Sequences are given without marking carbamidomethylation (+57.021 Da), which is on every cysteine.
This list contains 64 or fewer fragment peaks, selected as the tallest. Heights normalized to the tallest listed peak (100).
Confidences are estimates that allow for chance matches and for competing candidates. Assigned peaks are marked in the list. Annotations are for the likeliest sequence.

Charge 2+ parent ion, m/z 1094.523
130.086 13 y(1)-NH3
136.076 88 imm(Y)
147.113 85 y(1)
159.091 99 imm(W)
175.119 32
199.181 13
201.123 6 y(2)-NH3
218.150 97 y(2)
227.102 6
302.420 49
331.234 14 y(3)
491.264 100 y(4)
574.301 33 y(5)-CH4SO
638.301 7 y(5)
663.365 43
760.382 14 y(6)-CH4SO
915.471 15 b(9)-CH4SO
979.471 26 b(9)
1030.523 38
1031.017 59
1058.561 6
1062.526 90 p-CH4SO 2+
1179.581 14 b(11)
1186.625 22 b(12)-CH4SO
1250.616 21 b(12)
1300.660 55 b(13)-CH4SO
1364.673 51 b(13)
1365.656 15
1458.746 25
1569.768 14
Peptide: LGM(ox)DGYRGISLANWM(ox)CLAK - confident, 99%
Chemical formula: C94H150N26O28S3 | Theoretical neutral mass: 2187.0275 Da | Backbone bonds with an ion: 9 of 18 | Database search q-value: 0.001 | Protein: Lysozyme C (LYZ, P61626) | Protein's organism: Homo sapiens | Neutral mass: 2187.031 Da | Order taken from the database: L1-I9, S10-L11

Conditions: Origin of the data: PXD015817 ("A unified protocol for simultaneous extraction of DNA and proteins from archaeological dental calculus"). Origin (species): Homo sapiens. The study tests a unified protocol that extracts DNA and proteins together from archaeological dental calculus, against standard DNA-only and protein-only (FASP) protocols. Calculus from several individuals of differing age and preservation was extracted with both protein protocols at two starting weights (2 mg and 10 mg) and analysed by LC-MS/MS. The sample: material: archaeological dental calculus. Proteins were subjected to digestion with trypsin. MS used: Q Exactive.